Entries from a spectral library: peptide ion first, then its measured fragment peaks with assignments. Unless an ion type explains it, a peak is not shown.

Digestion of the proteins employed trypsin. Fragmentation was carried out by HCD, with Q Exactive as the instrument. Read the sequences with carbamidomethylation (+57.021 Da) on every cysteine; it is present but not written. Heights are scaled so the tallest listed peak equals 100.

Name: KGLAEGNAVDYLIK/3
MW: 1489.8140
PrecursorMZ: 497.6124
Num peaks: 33
129.10 100 y1-H2O
130.09 38 y1-NH3
136.08 88 imm Y
143.12 28 int GL-CO
147.11 66 y1
171.11 15 int GL
172.07 16 int GN
186.12 12 b2
201.09 9 int AE
242.19 13 y2-H2O
249.16 8 int YL-CO
251.10 43 int DY-CO
260.20 53 y2
277.15 8 int YL
279.10 80 int DY
286.14 9 int AVD
299.21 12 b3
370.25 33 b4
371.19 9 b8++
373.28 13 y3
378.17 25 int VDY
392.18 55 int DYL
491.25 8 int VDYL
499.29 29 b5
536.35 22 y4
556.31 21 b6
651.37 72 y5
653.32 17 b7-NH3
670.35 50 b7
713.40 13 a8
724.36 13 b8-NH3
741.38 36 b8
750.43 20 y6
Confidence: firm

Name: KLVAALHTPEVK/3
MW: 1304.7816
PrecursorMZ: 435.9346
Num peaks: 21
101.11 5 a1
102.06 8 imm E
110.07 53 imm H
129.10 100 y1-H2O
130.09 32 y1-NH3
147.11 34 y1
225.16 4 b2-NH3
228.17 4 y2-H2O
242.15 7 int VAA
242.19 4 b2
246.18 20 y2
284.20 3 int LVA
367.24 3 b7++
427.22 4 int TPEV
466.29 3 b9++
472.28 11 y4
573.32 8 y5
596.42 4 b6
692.37 5 y6-H2O
710.38 4 y6
965.54 5 y9
Confidence: firm